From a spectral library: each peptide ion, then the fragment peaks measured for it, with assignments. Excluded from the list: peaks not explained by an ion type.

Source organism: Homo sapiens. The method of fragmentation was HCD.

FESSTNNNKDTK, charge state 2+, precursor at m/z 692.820
120.081(88) [Imm-F]
129.103(31) [y1-H2O]
130.086(7) [y1-NH3]
147.113(12) [y1]
230.150(11) [y2-H2O]
248.161(74) [y2]
249.123(100) [a2]
277.118(83) [b2]
346.140(6) [b3-H2O]
363.187(12) [y3]
545.761(13) [y10-H2O++]
554.764(45) [y10++]
683.820(9) [precursor-H2O++]
719.374(13) [y6]
833.410(22) [y7]
934.469(24) [y8]
1021.498(26) [y9]
1091.485(11) [y10-NH3]
1108.526(73) [y10]
1137.497(10) [b10]
Estimated confidence: 99%

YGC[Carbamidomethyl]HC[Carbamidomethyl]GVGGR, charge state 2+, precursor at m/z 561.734
110.072(61) [Imm-H]
112.088(9) [Imm-R-NH3]
133.043(29) [Imm-C(cam)]
136.076(33) [Imm-Y]
158.093(15) [y1-NH3]
175.119(90) [y1]
193.096(9) [a2]
221.092(9) [b2]
232.141(10) [y2]
289.162(33) [y3]
353.128(9) [a3]
371.675(59) [y7++]
381.123(18) [b3]
388.230(8) [y4]
445.253(61) [y5]
451.688(38) [y8++]
480.201(65) [y9++]
490.185(19) [a4]
518.178(11) [b4]
605.283(100) [y6]
678.219(9) [b5]
742.342(54) [y7]
834.307(9) [b7]
902.373(12) [y8]
Estimated confidence: 99%

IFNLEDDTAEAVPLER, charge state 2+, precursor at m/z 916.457
120.081(21) [Imm-F]
158.092(1) [y1-NH3]
175.119(19) [y1]
200.140(7) [int NL-CO]
228.134(3) [int NL]
233.165(12) [a2]
261.160(9) [b2]
262.120(8) [int FN]
304.162(2) [y2]
375.203(18) [b3]
497.276(7) [y4-NH3]
514.299(100) [y4]
613.368(16) [y5]
684.405(14) [y6]
813.452(9) [y7]
884.491(5) [y8]
985.533(9) [y9]
1100.558(5) [y10]
1215.587(14) [y11]
1344.631(3) [y12]
Estimated confidence: 99%